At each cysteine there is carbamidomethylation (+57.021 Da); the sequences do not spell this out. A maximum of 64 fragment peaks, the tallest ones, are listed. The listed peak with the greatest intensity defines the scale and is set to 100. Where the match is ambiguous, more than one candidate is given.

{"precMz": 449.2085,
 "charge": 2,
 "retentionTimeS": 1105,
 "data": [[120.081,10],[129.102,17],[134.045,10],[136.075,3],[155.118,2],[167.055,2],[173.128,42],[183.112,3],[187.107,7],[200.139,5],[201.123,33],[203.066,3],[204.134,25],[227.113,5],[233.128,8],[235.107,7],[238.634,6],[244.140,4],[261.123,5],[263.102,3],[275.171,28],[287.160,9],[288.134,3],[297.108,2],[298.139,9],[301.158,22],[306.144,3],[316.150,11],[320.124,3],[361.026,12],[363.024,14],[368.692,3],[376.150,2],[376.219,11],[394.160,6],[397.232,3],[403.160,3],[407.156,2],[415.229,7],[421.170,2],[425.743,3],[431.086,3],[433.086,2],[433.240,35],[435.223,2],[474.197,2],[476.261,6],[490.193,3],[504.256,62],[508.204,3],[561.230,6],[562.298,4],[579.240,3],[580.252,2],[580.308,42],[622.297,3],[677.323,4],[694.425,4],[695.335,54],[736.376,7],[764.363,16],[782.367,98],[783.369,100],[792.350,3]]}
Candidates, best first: {"NFKNPYD": "fairly confident, 95%"}
Modified residues: none | Molecular formula: C41H56N10O13 | Theoretical neutral mass: 896.4028 Da | Precursor mass error: -0.4 ppm | Observed mass: 896.402 Da | Residues whose order the peaks leave open: F2-K3
Identified fragments:
m/z 120.08: immonium F
m/z 134.05: y1
m/z 136.08: immonium Y
m/z 297.11: y2
m/z 301.16: b5^2
m/z 376.15: y3-H2O
m/z 394.16: y3
m/z 476.26: a4
m/z 490.19: y4-H2O
m/z 504.26: b4
m/z 508.20: y4
m/z 783.37: y6

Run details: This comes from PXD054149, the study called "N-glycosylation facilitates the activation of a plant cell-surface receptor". The specimen is from Arabidopsis thaliana. The sample: material: seedlings, MIK2-HA gel band; genotype: 35S::MIK2-HA overexpression; time: 2 weeks; medium: 1/2 MS plates; extract: anti-HA immunoprecipitation, in-gel trypsin digest. Digestion protease: trypsin. MS/MS on Orbitrap Fusion Lumos, fragmentation by HCD.